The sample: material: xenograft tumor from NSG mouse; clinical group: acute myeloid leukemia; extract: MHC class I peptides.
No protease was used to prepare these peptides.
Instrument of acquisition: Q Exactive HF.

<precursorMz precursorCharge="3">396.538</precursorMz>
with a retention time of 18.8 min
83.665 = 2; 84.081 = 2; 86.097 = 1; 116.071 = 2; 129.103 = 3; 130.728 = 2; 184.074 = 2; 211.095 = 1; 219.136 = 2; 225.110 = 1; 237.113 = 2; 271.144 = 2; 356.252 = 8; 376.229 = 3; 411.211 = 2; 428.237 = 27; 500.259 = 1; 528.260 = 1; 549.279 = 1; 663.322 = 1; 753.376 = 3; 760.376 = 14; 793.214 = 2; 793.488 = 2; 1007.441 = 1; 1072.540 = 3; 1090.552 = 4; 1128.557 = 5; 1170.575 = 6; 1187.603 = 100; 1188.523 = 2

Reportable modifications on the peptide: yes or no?
No, nothing to report.

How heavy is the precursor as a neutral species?
1186.592 Da; that is (m/z − 1.00728) times 3.

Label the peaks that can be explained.
y1 +P 116.071
y4 +NYR 549.279
y5 +N 663.322
y6 +P 760.376
b3 +RRD 428.237
b6 +PNN 753.376
b8 +YR 1072.540
b3-NH3 411.211
b8-NH3^2 528.260
prec 1187.603

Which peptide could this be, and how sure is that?
RRDPNNYRP
P(correct): 99%